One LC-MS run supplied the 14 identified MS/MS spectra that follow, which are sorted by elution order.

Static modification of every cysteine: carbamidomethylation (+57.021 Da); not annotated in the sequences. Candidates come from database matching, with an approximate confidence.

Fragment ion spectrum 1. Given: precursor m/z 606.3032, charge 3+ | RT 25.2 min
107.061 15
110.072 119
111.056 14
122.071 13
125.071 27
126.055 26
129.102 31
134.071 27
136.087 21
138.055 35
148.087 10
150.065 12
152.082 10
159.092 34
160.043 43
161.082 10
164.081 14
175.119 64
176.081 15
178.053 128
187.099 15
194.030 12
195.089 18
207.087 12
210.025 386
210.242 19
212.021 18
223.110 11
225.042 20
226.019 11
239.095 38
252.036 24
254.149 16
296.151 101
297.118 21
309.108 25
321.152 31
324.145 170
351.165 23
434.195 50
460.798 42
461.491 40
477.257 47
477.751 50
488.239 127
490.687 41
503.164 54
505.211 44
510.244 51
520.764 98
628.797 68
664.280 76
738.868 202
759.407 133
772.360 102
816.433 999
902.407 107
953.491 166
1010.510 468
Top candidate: HWQGQGLGHGQQQTVR
How sure: good
Calculated monoisotopic mass: 1815.8877 Da | Precursor mass error: +0.0 ppm | Intensity explained: 57% | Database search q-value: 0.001 | Precursor neutral mass: 1815.888 Da
Peak assignments:
* 175.119 = y1
* 759.407 = y6
* 816.433 = y7
* 953.491 = y8
* 1010.510 = y9
* 324.145 = b2
* 772.360 = b14²⁺
* 738.868 = y14-NH3²⁺
* 434.195 = b3-H2O
* 296.151 = a2
* 195.089 = int GH
* 110.072 = H immonium
* 159.092 = W immonium

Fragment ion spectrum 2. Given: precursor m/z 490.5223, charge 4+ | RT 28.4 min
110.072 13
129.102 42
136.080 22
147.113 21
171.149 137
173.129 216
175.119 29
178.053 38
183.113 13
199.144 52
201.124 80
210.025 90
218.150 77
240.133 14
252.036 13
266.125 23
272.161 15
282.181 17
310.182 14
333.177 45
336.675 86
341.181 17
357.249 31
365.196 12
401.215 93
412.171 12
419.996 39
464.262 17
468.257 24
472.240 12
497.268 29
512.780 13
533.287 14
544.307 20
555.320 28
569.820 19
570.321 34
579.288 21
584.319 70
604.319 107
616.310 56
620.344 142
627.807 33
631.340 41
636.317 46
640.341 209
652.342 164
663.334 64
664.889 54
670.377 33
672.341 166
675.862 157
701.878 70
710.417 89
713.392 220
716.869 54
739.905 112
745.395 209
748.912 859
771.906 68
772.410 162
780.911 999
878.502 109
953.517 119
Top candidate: VVTVASVTHRTTVM(ox)KDAK
How sure: firm
Calculated monoisotopic mass: 1958.0619 Da | Precursor mass error: -0.9 ppm | Intensity explained: 56% | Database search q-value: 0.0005 | Precursor neutral mass: 1958.060 Da
Peak assignments:
* 147.113 = y1
* 218.150 = y2
* 333.177 = y3
* 533.287 = y9²⁺
* 652.342 = y11²⁺
* 701.878 = y12²⁺
* 468.257 = y12³⁺
* 745.395 = y13²⁺
* 497.268 = y13³⁺
* 780.911 = y14²⁺
* 199.144 = b2
* 129.102 = y1-H2O
* 201.124 = y2-NH3
* 544.307 = y5-CH4SO
* 620.344 = y11-CH4SO²⁺
* 713.392 = y13-CH4SO²⁺
* 748.912 = y14-CH4SO²⁺
* 771.906 = y14-H2O²⁺
* 282.181 = b3-H2O
* 171.149 = a2
* 272.161 = int TVA
* 110.072 = H immonium

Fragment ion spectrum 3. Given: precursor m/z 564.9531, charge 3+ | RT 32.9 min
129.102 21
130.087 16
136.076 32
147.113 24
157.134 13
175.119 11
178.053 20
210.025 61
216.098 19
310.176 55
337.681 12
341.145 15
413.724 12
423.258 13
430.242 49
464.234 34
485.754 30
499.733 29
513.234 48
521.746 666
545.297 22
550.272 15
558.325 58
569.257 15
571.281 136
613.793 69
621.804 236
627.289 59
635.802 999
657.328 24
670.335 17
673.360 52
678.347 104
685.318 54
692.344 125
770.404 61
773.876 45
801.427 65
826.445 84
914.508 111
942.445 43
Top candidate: RRGACTPQDVEIYK
How sure: good
Calculated monoisotopic mass: 1691.8413 Da | Precursor mass error: -2.3 ppm | Intensity explained: 66% | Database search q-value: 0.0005 | Precursor neutral mass: 1691.837 Da
Peak assignments:
* 147.113 = y1
* 310.176 = y2
* 423.258 = y3
* 464.234 = b8²⁺
* 521.746 = b9²⁺
* 571.281 = b10²⁺
* 635.802 = b11²⁺
* 692.344 = b12²⁺
* 773.876 = b13²⁺
* 129.102 = y1-H2O
* 130.087 = y1-NH3
* 685.318 = b6-NH3
* 513.234 = b9-NH3²⁺
* 627.289 = b11-NH3²⁺
* 341.145 = int PQD
* 569.257 = int PQDVE
* 136.076 = Y immonium

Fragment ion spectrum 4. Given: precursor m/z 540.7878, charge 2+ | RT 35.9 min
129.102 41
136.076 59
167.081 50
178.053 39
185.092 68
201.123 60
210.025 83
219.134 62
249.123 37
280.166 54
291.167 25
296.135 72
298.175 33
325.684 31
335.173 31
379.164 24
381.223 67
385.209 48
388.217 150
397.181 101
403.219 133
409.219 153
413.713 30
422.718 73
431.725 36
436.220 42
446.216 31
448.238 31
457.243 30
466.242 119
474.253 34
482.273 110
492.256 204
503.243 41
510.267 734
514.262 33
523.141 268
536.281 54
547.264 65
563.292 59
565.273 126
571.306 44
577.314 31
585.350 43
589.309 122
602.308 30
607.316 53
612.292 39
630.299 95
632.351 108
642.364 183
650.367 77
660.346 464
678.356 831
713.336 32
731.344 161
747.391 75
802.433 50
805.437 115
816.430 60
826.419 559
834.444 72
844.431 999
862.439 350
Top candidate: LTGHTPAPSLS
How sure: firm
Calculated monoisotopic mass: 1079.5611 Da | Precursor mass error: -0.1 ppm | Intensity explained: 62% | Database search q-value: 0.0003 | Precursor neutral mass: 1079.561 Da
Peak assignments:
* 219.134 = y2
* 403.219 = y4
* 474.253 = y5
* 571.306 = y6
* 409.219 = b4
* 510.267 = b5
* 607.316 = b6
* 678.356 = b7
* 862.439 = b9
* 431.725 = b9²⁺
* 201.123 = y2-H2O
* 385.209 = y4-H2O
* 492.256 = b5-H2O
* 589.309 = b6-H2O
* 660.346 = b7-H2O
* 844.431 = b9-H2O
* 422.718 = b9-H2O²⁺
* 381.223 = a4
* 482.273 = a5
* 834.444 = a9
* 167.081 = int PS-H2O
* 185.092 = int PS
* 280.166 = int PSL-H2O
* 296.135 = int TGH
* 298.175 = int PSL
* 397.181 = int TGHT
Probably mixed in: AAYTTGDKKYSGDVTVDPSGK/4 at m/z 540.77, with y3 291.167, y4 388.217, y5 503.243, y8 802.433

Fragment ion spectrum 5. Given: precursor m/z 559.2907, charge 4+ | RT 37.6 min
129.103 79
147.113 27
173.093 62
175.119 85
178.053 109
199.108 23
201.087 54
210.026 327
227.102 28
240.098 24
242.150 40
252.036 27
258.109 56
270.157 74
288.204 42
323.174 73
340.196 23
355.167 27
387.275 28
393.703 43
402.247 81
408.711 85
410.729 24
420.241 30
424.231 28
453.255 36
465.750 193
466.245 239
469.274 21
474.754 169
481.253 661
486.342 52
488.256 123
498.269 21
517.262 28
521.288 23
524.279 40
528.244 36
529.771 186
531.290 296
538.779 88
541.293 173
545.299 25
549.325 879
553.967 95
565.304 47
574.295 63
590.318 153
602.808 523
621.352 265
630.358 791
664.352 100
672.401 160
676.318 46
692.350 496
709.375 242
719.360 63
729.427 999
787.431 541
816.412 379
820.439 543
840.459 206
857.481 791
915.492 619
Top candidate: VIRHDPEQTAGITPETAEAAK
How sure: firm
Calculated monoisotopic mass: 2233.1339 Da | Precursor mass error: -0.1 ppm | Intensity explained: 17% | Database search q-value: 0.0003 | Precursor neutral mass: 2233.134 Da
Peak assignments:
* 147.113 = y1
* 590.318 = y6
* 719.360 = y7
* 816.412 = y8
* 408.711 = y8²⁺
* 621.352 = b5
* 424.231 = b7²⁺
* 488.256 = b8²⁺
* 538.779 = b9²⁺
* 574.295 = b10²⁺
* 602.808 = b11²⁺
* 129.103 = y1-H2O
* 529.771 = b9-H2O²⁺

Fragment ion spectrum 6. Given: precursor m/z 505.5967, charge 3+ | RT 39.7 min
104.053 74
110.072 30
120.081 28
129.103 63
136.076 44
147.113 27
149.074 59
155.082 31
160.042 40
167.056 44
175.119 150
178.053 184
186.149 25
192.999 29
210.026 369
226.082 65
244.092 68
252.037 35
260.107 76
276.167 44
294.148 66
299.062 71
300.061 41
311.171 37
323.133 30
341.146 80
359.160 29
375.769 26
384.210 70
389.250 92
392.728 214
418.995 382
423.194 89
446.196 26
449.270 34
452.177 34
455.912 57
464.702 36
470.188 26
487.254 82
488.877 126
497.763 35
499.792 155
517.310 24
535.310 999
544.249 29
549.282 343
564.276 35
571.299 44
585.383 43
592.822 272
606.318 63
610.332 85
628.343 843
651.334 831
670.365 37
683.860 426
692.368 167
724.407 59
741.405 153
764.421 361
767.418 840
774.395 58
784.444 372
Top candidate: MQADATLPVEQRR
How sure: firm
Calculated monoisotopic mass: 1513.7671 Da | Precursor mass error: +0.8 ppm | Intensity explained: 52% | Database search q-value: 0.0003 | Precursor neutral mass: 1513.768 Da
Peak assignments:
* 175.119 = y1
* 784.444 = y6
* 392.728 = y6²⁺
* 449.270 = y7²⁺
* 499.792 = y8²⁺
* 535.310 = y9²⁺
* 592.822 = y10²⁺
* 628.343 = y11²⁺
* 692.368 = y12²⁺
* 260.107 = b2
* 571.299 = y4-NH3
* 670.365 = y5-NH3
* 767.418 = y6-NH3
* 384.210 = y6-NH3²⁺
* 683.860 = y12-NH3²⁺
* 359.160 = int ADAT
* 610.332 = int PVEQR
* 104.053 = M immonium

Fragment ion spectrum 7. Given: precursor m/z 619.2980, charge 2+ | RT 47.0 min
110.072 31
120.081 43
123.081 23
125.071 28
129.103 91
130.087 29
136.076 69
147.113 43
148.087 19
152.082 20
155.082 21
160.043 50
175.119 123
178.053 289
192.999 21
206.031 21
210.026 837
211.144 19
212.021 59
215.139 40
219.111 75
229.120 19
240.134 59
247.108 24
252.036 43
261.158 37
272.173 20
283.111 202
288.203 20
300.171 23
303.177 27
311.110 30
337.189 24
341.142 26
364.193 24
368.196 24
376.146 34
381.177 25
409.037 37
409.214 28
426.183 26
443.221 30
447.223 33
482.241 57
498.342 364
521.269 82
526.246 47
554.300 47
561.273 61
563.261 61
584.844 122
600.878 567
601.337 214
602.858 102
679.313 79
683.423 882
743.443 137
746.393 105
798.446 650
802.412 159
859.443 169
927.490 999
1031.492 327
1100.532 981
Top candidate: M(ox)YEDGQPLIR
How sure: firm
Calculated monoisotopic mass: 1236.5809 Da | Precursor mass error: +0.5 ppm | Intensity explained: 37% | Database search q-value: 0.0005 | Precursor neutral mass: 1236.581 Da
Peak assignments:
* 175.119 = y1
* 288.203 = y2
* 498.342 = y4
* 683.423 = y6
* 798.446 = y7
* 927.490 = y8
* 311.110 = b2
* 247.108 = b2-CH4SO
* 283.111 = a2
* 136.076 = Y immonium

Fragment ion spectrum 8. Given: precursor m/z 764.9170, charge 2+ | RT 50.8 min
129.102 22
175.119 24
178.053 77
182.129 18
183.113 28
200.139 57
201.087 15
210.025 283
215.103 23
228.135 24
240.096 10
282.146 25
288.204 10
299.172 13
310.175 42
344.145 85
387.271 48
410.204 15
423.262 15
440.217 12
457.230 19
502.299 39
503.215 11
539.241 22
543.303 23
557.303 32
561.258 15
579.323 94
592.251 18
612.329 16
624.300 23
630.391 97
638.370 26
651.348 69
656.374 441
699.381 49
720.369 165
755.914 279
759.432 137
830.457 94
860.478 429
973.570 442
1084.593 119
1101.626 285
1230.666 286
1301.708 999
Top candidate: QVAEQLTEKDVIR
How sure: firm
Calculated monoisotopic mass: 1527.8257 Da | Precursor mass error: -4.1 ppm | Intensity explained: 67% | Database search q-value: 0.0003 | Precursor neutral mass: 1527.819 Da
Peak assignments:
* 175.119 = y1
* 288.204 = y2
* 387.271 = y3
* 502.299 = y4
* 630.391 = y5
* 759.432 = y6
* 860.478 = y7
* 973.570 = y8
* 1101.626 = y9
* 1230.666 = y10
* 1301.708 = y11
* 228.135 = b2
* 299.172 = b3
* 1084.593 = y9-NH3
* 282.146 = b3-NH3
* 410.204 = b4-H2O
* 539.241 = b5-NH3
* 200.139 = a2
* 755.914 = precursor-H2O²⁺
* 201.087 = int AE
* 215.103 = int DV

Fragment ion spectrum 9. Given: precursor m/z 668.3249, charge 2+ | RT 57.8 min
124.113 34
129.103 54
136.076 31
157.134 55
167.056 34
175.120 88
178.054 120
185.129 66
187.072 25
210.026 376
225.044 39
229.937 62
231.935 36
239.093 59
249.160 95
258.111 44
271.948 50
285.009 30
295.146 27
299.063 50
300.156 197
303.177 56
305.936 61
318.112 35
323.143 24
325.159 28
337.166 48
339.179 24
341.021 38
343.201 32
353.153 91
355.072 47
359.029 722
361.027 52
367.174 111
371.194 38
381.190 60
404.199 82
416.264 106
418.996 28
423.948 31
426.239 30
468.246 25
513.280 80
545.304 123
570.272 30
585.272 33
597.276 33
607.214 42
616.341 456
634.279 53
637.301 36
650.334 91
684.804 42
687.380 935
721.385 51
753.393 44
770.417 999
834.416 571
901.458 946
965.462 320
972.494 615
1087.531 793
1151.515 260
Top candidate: LADAMM(ox)AAELQR
How sure: firm
Calculated monoisotopic mass: 1334.6323 Da | Precursor mass error: +2.2 ppm | Intensity explained: 60% | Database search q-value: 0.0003 | Precursor neutral mass: 1334.635 Da
Peak assignments:
* 175.120 = y1
* 303.177 = y2
* 416.264 = y3
* 545.304 = y4
* 616.341 = y5
* 687.380 = y6
* 834.416 = y7
* 965.462 = y8
* 1151.515 = y10
* 185.129 = b2
* 300.156 = b3
* 371.194 = b4
* 770.417 = y7-CH4SO
* 901.458 = y8-CH4SO
* 972.494 = y9-CH4SO
* 585.272 = b6-CH4SO
* 157.134 = a2
* 343.201 = a4
* 258.111 = int ADA
* 318.112 = int DAM

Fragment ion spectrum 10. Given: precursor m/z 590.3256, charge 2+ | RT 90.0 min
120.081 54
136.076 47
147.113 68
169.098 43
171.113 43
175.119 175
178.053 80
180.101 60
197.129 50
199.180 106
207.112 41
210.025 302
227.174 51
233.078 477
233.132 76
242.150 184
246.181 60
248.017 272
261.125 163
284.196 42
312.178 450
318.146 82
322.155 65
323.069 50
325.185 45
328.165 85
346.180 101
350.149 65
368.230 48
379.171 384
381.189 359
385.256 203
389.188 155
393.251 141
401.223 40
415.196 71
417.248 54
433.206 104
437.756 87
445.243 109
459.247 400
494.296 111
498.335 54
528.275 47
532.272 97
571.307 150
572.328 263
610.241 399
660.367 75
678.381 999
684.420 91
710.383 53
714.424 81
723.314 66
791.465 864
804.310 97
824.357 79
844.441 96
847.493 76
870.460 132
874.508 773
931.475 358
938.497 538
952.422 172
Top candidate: AGIM(ox)LSPTFVK
How sure: firm
Calculated monoisotopic mass: 1178.6369 Da | Precursor mass error: -0.2 ppm | Intensity explained: 39% | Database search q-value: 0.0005 | Precursor neutral mass: 1178.637 Da
Peak assignments:
* 147.113 = y1
* 246.181 = y2
* 393.251 = y3
* 494.296 = y4
* 678.381 = y6
* 791.465 = y7
* 938.497 = y8
* 242.150 = b3
* 389.188 = b4
* 660.367 = y6-H2O
* 874.508 = y8-CH4SO
* 325.185 = b4-CH4SO
* 318.146 = int GIM(ox)
* 433.206 = int SPTF
* 445.243 = int PTFV
* 120.081 = F immonium

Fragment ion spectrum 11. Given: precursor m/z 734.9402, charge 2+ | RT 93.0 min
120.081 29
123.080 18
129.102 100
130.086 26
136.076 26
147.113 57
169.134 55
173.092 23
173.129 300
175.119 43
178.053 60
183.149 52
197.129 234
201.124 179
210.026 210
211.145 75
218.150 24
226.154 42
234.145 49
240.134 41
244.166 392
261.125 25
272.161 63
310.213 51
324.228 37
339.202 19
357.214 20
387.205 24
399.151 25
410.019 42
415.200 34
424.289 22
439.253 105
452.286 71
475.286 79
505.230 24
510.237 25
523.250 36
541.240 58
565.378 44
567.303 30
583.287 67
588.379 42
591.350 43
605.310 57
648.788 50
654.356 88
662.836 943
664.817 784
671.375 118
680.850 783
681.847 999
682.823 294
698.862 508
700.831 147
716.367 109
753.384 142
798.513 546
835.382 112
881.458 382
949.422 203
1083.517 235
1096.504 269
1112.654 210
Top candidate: KEVSNLPLIGAISK
How sure: good
Calculated monoisotopic mass: 1467.8661 Da | Precursor mass error: -0.2 ppm | Intensity explained: 14% | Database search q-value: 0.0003 | Precursor neutral mass: 1467.866 Da
Peak assignments:
* 147.113 = y1
* 234.145 = y2
* 475.286 = y5
* 588.379 = y6
* 798.513 = y8
* 1112.654 = y11
* 357.214 = b3
* 671.375 = b6
* 129.102 = y1-H2O
* 130.086 = y1-NH3
* 240.134 = b2-H2O
* 339.202 = b3-H2O
* 654.356 = b6-NH3

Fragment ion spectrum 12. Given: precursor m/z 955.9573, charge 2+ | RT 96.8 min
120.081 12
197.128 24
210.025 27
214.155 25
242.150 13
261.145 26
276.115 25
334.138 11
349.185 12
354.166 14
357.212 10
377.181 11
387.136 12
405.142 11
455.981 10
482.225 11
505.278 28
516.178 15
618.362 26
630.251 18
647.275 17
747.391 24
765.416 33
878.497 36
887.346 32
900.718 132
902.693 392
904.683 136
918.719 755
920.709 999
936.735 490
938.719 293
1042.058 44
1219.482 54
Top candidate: QLEEM(ox)QEELKTAGFLE
How sure: good
Calculated monoisotopic mass: 1909.8979 Da | Precursor mass error: +1.1 ppm | Intensity explained: 7% | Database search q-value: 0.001 | Precursor neutral mass: 1909.900 Da
Peak assignments:
* 261.145 = y2
* 765.416 = y7
* 878.497 = y8
* 242.150 = b2
* 647.275 = b5
* 747.391 = y7-H2O
* 354.166 = b3-NH3
* 482.225 = b4-H2O
* 630.251 = b5-NH3
* 887.346 = b7-NH3
* 214.155 = a2
* 120.081 = F immonium

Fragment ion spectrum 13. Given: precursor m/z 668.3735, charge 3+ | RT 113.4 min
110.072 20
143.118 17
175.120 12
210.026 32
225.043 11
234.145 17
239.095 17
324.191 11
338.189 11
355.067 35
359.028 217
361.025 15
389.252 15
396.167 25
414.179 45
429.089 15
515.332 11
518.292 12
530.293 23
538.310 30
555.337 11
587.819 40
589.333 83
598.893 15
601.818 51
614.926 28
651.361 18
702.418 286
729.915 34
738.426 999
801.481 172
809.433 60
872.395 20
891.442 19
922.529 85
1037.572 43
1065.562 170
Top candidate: GLLEDPRVNAHVLAELTR
How sure: good
Calculated monoisotopic mass: 2002.0960 Da | Precursor mass error: +1.3 ppm | Intensity explained: 72% | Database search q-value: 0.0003 | Precursor neutral mass: 2002.099 Da
Peak assignments:
* 175.120 = y1
* 389.252 = y3
* 518.292 = y4
* 589.333 = y5
* 702.418 = y6
* 801.481 = y7
* 738.426 = y13²⁺
* 1065.562 = b10
* 601.818 = b11²⁺
* 651.361 = b12²⁺
* 729.915 = y13-NH3²⁺
* 143.118 = a2
* 1037.572 = a10
* 538.310 = int PRVNA
* 110.072 = H immonium

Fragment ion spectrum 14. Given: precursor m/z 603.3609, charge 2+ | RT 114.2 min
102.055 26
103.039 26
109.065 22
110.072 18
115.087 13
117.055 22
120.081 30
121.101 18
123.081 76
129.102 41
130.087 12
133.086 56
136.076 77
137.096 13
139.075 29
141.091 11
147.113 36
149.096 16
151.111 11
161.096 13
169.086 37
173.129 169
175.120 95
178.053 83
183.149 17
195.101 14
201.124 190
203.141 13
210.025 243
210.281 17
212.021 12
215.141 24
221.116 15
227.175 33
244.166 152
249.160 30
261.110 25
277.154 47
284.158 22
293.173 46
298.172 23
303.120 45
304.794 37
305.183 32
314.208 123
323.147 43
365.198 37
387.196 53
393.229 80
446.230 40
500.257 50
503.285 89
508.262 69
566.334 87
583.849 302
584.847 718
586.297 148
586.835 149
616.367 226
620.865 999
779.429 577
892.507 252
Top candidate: SLLLYLSTAPK
How sure: firm
Calculated monoisotopic mass: 1204.7067 Da | Precursor mass error: +0.4 ppm | Intensity explained: 32% | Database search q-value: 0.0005 | Precursor neutral mass: 1204.707 Da
Peak assignments:
* 147.113 = y1
* 244.166 = y2
* 503.285 = y5
* 616.367 = y6
* 779.429 = y7
* 892.507 = y8
* 201.124 = b2
* 314.208 = b3
* 129.102 = y1-H2O
* 130.087 = y1-NH3
* 173.129 = a2
* 136.076 = Y immonium

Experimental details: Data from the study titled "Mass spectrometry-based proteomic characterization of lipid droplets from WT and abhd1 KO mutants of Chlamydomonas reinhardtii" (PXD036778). Sample species: Chlamydomonas reinhardtii. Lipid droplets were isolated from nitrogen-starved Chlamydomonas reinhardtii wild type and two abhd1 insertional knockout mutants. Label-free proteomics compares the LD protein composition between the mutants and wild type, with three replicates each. Sample details: material: isolated lipid droplets; treatment: nitrogen starvation; genotype: wild type. Enzyme used for proteolysis: trypsin. Spectra from Q Exactive HF.